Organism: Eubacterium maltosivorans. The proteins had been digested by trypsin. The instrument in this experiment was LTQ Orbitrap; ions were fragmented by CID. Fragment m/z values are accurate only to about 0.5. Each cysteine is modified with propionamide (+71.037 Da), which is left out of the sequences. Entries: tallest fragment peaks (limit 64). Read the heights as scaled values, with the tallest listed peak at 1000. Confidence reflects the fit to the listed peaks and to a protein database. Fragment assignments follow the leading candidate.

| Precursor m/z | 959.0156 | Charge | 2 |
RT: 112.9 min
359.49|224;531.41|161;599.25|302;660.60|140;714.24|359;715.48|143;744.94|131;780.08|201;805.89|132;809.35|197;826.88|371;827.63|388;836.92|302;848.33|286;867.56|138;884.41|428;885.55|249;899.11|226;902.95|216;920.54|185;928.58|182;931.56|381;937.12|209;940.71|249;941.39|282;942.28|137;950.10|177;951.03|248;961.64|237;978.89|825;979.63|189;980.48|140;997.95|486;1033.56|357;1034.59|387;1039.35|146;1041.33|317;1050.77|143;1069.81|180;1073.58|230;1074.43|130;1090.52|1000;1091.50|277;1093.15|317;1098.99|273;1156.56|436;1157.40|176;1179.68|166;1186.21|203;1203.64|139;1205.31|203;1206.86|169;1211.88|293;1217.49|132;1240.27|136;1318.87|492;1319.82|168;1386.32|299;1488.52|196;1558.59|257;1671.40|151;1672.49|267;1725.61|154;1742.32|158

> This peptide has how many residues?
A total of 19 residues.

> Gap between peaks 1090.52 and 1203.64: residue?
Gap: 113.12 | Match: leucine or isoleucine (L/I) | Residue mass: 113.08

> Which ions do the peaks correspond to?
531.41 y5
599.25 b6
714.24 b7
744.94 y15^2
809.35 b8-H2O
827.63 b8
836.92 y17^2
848.33 y8
884.41 b9
885.55 b9 isotope
950.10 p-H2O^2
1033.56 y10
1090.52 y11
1091.50 y11 isotope
1156.56 b12
1157.40 b12 isotope
1203.64 y12
1318.87 y13
1319.82 y13 isotope
1488.52 y15
1558.59 b16

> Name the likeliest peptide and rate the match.
  MIIAGIDIGNASTETALAR	very high

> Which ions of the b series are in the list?
b6, b7, b8, b9, b12 and b16.

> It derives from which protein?
Diol dehydratase reactivase subunit alpha (CPZ25_010705, A0A4P9CAF4), residues 1 to 19.

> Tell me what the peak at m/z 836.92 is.
m/z 836.92, ion y17^2, the last 17 residues (IAGIDIGNASTETALAR), charge 2+.

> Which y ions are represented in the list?
y5, y8, y10, y11, y12, y13, y15 and y17.